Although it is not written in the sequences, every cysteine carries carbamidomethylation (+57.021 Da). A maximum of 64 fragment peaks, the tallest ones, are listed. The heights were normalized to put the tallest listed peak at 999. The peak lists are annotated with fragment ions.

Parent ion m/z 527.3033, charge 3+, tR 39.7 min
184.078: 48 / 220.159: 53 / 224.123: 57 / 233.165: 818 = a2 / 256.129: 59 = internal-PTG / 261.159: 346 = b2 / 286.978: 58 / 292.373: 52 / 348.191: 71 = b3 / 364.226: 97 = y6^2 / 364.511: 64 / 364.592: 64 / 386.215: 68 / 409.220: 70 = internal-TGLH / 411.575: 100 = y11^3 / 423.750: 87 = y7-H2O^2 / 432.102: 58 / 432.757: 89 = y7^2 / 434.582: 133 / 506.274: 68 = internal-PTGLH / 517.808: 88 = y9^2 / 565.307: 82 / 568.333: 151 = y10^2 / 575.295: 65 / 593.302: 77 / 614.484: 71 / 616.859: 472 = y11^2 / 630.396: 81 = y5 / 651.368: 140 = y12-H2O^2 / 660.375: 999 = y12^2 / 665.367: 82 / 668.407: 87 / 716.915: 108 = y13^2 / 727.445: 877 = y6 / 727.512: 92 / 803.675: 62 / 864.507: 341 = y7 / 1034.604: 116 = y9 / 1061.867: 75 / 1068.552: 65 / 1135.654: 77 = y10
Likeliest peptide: FLSPTGLHPTLQLR (confidence 99%)
Theoretical neutral mass: 1578.8882 Da; Explained intensity: 79%; Bonds covered: 8 of 13; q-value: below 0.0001; From protein: Protein PBN1 (CTHT_0022750, G0S4G7); Organism: Chaetomium thermophilum; Measured neutral mass: 1578.888 Da

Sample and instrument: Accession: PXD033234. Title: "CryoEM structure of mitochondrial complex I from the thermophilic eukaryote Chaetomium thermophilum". Organism of origin: Thermochaetoides thermophila. The sample: material: purified mitochondrial complex I. Digestion was done with trypsin. MS/MS on Orbitrap Fusion Lumos, fragmentation by HCD.